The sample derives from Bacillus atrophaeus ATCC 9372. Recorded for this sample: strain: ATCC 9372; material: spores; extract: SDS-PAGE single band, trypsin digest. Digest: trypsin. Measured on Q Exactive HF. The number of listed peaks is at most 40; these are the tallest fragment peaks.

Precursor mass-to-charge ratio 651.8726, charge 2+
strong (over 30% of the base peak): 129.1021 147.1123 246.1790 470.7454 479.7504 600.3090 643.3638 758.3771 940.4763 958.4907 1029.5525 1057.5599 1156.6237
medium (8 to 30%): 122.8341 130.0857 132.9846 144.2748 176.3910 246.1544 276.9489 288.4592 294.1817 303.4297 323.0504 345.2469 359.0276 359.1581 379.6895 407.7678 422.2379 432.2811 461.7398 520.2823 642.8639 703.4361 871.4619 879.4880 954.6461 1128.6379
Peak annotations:
b11	1057.56
y1	147.11
y2	246.18
b10	958.49
y1-H2O	129.10
b10-H2O	940.48
b12	1156.62
b8	758.38
b10-H2O^2	470.75
b6	600.31
b10^2	479.75
parent-NH3^2	643.36
y4	432.28
b9	871.46
y1-NH3	130.09
y7	703.44
a12	1128.64
b8^2	379.69
parent-H2O^2	642.86
y3	345.25
b11-H2O^2	520.28
Possible identities:
  RAVGTDGTLSVVK - 99%
Modifications: none
Theoretical neutral mass: 1301.7303 Da
Error: +0.3 ppm
Explained intensity: 73%
Backbone bonds with an ion: 6 of 12
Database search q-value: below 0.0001
Protein's organism: Bacillus atrophaeus
Stretches of unproven order: R1-D6, G7-T8